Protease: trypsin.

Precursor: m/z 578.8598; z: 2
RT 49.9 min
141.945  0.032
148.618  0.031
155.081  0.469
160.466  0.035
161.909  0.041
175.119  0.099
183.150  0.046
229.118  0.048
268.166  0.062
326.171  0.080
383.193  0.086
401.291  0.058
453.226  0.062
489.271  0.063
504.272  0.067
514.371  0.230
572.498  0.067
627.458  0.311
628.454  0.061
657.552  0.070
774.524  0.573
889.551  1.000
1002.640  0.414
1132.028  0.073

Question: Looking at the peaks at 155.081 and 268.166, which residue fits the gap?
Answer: The interval measures 113.085 and matches leucine or isoleucine (L/I), residue mass 113.084.

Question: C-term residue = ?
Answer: The residue is arginine (R).

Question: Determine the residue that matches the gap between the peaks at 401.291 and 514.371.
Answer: A gap of 113.080 fits leucine or isoleucine (L/I), residue mass 113.084.

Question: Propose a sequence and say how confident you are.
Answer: GPLDFILILR
Estimated confidence: near certain
Alternatives: none found

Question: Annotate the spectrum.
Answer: 175.119 (y(1)), 401.291 (y(3)), 514.371 (y(4)), 627.458 (y(5)), 774.524 (y(6)), 889.551 (y(7)), 1002.640 (y(8)), 155.081 (b(2)), 268.166 (b(3)), 383.193 (b(4)), 229.118 (int(LD)), 326.171 (int(PLD)), 489.271 (int(LDFI))

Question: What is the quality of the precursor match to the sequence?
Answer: The theoretical value, m/z 578.8581, yields a relative error of +3.0 ppm.